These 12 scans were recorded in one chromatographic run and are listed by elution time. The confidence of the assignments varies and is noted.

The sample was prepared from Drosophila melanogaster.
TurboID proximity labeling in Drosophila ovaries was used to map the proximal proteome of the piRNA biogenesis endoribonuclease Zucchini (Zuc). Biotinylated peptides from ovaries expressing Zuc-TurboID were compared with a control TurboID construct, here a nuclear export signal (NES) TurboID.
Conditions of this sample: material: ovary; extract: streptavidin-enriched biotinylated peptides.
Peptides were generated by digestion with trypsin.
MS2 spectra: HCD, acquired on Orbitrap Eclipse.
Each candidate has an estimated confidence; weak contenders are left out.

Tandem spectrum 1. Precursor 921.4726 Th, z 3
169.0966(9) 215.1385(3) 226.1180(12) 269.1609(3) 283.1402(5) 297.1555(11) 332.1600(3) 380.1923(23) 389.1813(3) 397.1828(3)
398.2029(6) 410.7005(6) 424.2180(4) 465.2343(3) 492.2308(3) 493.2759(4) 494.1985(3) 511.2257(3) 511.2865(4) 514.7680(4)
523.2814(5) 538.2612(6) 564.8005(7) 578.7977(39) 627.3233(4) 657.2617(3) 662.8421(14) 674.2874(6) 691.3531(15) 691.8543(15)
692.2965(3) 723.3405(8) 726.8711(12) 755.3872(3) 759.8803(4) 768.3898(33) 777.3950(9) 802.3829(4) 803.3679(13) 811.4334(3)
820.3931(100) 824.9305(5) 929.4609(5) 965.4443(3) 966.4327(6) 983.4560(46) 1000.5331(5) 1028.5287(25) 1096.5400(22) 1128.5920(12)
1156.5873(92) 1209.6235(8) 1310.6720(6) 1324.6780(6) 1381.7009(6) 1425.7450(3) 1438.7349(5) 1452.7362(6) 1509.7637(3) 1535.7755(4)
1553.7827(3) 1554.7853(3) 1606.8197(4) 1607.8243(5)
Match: LQRQGAQAQQQSQQPKPPGSPDPYK
Match confidence: 0.30
What each peak is: 662.84: b12 2+, 726.87: b13 2+, 1381.70: precursor 2+, 1452.74: b13, 1324.68: b12, 1310.67: y12, 1000.53: b18 2+, 1438.73: y13

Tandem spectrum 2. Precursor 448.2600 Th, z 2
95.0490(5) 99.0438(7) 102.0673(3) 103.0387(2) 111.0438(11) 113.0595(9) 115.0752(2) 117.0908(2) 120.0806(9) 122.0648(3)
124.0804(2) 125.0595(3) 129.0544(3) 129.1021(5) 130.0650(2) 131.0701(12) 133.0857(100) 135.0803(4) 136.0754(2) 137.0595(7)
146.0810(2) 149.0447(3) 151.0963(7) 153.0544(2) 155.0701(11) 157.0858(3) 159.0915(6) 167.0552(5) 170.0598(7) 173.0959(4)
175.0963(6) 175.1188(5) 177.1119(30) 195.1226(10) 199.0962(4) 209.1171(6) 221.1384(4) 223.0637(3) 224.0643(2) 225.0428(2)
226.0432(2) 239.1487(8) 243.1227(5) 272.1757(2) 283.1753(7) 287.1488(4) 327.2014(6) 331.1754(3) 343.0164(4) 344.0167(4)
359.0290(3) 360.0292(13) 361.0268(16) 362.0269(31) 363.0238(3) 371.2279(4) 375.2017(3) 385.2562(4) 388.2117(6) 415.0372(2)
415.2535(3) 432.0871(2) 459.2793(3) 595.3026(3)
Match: none found

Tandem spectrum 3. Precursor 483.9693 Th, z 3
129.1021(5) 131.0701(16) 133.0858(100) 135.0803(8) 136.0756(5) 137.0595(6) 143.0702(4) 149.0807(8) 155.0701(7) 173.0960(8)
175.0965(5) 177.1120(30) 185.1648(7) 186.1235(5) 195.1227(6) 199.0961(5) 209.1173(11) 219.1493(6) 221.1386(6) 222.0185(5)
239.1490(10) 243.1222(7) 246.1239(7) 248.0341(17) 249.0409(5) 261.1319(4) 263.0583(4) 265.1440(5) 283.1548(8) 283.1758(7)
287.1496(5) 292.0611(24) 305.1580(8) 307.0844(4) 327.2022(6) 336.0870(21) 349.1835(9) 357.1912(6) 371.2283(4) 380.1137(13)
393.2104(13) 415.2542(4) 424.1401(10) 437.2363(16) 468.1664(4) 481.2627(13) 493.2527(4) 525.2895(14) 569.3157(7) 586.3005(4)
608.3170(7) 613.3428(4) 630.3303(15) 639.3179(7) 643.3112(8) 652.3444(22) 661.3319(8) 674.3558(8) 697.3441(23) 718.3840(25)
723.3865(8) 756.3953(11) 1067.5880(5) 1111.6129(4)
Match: no peptide assigned

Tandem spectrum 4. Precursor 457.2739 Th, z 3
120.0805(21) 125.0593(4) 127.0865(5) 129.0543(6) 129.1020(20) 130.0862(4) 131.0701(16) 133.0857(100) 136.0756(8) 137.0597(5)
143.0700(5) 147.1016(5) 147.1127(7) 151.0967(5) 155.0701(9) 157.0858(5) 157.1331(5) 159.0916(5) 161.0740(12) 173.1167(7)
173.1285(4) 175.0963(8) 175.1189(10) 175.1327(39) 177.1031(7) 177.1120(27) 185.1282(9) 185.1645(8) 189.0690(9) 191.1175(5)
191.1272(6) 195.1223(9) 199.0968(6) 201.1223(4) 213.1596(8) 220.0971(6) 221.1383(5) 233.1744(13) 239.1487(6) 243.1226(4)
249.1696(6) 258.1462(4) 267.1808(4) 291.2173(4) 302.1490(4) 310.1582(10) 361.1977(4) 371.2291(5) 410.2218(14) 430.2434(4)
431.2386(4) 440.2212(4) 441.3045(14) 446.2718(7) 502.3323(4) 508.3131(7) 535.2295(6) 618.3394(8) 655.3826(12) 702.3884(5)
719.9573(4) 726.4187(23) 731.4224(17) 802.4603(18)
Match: no peptide assigned

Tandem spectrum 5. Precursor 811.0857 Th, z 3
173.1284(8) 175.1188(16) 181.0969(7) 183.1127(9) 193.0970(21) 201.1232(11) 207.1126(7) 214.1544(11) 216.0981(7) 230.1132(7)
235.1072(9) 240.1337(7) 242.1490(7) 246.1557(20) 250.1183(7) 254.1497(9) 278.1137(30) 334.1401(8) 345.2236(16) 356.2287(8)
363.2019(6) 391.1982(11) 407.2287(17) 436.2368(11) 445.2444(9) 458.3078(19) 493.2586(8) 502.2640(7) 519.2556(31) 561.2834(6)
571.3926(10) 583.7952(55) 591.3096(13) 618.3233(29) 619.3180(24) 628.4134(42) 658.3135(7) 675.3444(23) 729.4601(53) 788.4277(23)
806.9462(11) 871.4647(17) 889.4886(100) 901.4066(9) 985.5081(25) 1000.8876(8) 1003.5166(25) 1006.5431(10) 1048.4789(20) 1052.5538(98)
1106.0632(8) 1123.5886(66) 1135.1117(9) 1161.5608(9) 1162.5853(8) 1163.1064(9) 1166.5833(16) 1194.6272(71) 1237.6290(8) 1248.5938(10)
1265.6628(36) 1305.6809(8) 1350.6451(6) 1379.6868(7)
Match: unassigned

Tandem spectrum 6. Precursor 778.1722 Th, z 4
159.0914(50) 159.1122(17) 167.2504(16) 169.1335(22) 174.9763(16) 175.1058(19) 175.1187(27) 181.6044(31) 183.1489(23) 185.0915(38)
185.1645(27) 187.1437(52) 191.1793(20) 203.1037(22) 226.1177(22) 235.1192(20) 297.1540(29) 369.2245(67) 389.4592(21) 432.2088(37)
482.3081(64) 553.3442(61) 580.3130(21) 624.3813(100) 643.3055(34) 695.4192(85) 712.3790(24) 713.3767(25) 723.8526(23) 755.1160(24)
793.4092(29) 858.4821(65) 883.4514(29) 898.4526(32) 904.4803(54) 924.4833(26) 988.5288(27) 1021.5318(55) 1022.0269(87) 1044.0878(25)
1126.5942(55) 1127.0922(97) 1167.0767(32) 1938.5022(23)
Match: YGWEQGRPLLAKPYGPLDPLYAAALPPR
Match confidence: 0.90
Protein match: Chorion protein S16 (Cp16, P22977)
Order taken from the database: Y1-D18, P19-L20
What each peak is: 624.38: y6, 1127.09: b20 2+ isotope, 1022.03: b18 2+ isotope, 695.42: y7, 369.22: y3, 858.48: y8, 482.31: y4, 553.34: y5, 1126.59: b20 2+, 1021.53: b18 2+, 159.09: imm W, 643.31: int. PYGPLD, 175.12: y1

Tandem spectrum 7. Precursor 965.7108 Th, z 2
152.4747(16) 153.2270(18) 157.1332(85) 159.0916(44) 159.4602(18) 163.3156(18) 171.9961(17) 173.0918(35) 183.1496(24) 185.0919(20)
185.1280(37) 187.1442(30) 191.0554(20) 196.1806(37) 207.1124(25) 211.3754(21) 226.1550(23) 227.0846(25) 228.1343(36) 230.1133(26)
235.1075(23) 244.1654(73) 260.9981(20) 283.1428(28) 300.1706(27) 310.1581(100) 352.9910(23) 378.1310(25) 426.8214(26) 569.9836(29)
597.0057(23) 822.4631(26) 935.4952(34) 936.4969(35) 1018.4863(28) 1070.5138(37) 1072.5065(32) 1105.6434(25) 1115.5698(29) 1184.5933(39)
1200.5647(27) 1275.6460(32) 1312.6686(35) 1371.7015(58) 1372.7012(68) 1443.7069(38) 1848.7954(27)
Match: unassigned

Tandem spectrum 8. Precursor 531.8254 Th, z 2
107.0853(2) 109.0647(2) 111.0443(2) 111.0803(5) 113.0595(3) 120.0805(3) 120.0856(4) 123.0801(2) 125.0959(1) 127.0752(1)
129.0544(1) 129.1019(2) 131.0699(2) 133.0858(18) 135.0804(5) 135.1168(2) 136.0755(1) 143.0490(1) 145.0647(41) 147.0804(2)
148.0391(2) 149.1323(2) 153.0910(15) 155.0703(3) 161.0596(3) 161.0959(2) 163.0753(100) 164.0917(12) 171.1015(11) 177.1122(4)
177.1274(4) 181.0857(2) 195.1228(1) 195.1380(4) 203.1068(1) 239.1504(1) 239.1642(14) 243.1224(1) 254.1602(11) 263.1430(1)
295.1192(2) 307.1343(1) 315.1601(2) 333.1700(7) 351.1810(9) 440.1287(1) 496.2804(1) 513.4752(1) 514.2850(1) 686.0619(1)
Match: none found

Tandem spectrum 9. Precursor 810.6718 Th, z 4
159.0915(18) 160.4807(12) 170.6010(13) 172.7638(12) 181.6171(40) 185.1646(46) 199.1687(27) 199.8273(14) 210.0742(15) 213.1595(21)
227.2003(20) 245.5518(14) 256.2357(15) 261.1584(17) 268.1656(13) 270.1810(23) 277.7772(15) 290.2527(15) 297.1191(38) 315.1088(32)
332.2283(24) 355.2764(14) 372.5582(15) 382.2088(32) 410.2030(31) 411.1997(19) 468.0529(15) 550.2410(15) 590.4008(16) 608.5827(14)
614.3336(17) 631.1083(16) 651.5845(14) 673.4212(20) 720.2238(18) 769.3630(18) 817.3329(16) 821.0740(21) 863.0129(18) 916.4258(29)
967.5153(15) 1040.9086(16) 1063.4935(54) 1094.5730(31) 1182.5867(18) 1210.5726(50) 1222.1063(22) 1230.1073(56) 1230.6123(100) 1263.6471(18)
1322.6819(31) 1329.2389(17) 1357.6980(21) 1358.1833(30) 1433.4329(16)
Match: IVGANAAALPEFEERVTMFVYEELIDGKK
Match confidence: 0.90
Protein match: Glycerol-3-phosphate dehydrogenase [NAD(+)], cytoplasmic (Gpdh1, P13706)
Order taken from the database: I1-V2, A4-A6, A7-L9, P10-V20, Y21-E23, L24-D26, G27-K29
What each peak is: 1230.61: y20 2+ isotope, 1230.11: y20 2+, 185.16: a2, 1094.57: y9, 1322.68: y11-H2O, 332.23: y3, 270.18: b3, 213.16: b2, 1357.70: y23 2+, 673.42: y6

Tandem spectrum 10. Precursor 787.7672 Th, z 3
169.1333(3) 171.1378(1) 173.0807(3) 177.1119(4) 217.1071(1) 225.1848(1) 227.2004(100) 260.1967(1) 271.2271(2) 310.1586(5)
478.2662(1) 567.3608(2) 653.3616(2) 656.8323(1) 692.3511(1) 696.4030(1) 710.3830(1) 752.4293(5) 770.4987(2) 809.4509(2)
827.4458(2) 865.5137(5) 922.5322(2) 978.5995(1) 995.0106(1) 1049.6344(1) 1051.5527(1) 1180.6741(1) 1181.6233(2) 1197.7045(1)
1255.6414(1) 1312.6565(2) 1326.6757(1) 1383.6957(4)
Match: M[+15.9949]EEIKKFDKLAFLESYLLK
Match confidence: 0.65
What each peak is: 865.51: y7, 752.43: y6, 260.20: y2, 995.01: b16 2+, 978.60: y16 2+, 1051.55: b17 2+

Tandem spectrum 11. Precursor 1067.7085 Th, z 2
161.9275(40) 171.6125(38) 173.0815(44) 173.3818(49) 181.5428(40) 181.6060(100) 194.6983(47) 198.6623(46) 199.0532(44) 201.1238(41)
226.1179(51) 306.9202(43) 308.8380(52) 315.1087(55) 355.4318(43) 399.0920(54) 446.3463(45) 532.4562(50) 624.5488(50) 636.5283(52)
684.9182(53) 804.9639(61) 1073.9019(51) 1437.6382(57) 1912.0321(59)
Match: no confident match

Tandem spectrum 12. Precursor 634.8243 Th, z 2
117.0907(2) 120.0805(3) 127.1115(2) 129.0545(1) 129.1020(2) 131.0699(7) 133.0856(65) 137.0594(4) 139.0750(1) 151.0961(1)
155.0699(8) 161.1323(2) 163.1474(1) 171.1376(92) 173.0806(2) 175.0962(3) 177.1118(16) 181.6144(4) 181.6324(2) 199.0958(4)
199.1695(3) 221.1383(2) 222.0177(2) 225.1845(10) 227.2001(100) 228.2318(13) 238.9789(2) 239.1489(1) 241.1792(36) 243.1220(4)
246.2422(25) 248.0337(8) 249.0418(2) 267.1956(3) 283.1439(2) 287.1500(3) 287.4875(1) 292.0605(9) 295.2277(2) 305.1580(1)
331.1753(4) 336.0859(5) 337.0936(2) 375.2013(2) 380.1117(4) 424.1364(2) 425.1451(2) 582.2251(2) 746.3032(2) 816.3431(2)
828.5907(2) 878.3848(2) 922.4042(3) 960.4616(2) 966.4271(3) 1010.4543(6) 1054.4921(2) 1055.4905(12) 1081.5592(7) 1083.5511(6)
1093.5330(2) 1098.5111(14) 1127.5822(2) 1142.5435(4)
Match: none found